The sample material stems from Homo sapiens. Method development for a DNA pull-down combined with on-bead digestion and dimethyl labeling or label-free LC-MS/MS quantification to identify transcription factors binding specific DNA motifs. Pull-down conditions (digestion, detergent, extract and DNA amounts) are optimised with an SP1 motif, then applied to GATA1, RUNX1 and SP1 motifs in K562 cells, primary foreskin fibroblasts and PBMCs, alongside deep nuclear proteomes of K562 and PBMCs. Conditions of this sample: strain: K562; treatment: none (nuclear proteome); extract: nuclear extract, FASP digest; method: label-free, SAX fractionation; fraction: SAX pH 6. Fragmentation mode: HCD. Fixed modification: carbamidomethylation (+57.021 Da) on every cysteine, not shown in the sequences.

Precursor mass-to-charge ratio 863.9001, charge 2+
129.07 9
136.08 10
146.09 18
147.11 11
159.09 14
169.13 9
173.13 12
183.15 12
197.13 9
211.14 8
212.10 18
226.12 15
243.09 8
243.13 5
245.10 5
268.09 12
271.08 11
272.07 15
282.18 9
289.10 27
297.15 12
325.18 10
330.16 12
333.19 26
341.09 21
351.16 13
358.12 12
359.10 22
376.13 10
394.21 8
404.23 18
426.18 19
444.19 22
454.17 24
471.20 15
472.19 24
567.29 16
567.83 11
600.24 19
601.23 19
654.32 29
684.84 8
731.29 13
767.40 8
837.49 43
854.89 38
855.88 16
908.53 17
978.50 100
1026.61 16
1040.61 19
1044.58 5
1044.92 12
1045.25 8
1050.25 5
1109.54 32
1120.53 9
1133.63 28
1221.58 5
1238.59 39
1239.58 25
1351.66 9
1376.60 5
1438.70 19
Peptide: QCSIEMPNISYAWK - secure
Chemical formula: C76H115N19O23S2; Precursor error: +0.1 ppm; Intensity explained: 56%; Cleavages seen: 11 of 13; From protein: Nucleolar RNA helicase 2 (DDX21, Q9NR30); Species: Homo sapiens
Fragment matches:
129.07 9 ?
136.08 10 imm(Y)
146.09 18 ?
147.11 11 y1+
159.09 14 imm(W)
169.13 9 ?
173.13 12 ?
183.15 12 ?
197.13 9 ?
211.14 8 ?
212.10 18 internal PN
226.12 15 ?
243.09 8 ?
243.13 5 internal IE
245.10 5 ?
268.09 12 ?
271.08 11 b2-H2O+
272.07 15 b2-NH3+
282.18 9 ?
289.10 27 b2+
297.15 12 ?
325.18 10 internal PNI
330.16 12 internal SIE
333.19 26 y2+
341.09 21 ?
351.16 13 ?
358.12 12 b3-H2O+
359.10 22 b3-NH3+
376.13 10 b3+
394.21 8 ?
404.23 18 y3+
426.18 19 ?
444.19 22 ?
454.17 24 ?
471.20 15 b4-H2O+
472.19 24 b4-NH3+
567.29 16 y4+
567.83 11 ?
600.24 19 b5-H2O+
601.23 19 b5-NH3+
654.32 29 y5+
684.84 8 ?
731.29 13 b6-H2O+
767.40 8 y6+
837.49 43 ?
854.89 38 precursor-H2O++
855.88 16 ?
908.53 17 ?
978.50 100 y8+
1026.61 16 ?
1040.61 19 ?
1044.58 5 ?
1044.92 12 ?
1045.25 8 ?
1050.25 5 ?
1109.54 32 y9+
1120.53 9 ?
1133.63 28 ?
1221.58 5 ?
1238.59 39 y10+
1239.58 25 ?
1351.66 9 y11+
1376.60 5 b12-H2O+
1438.70 19 y12+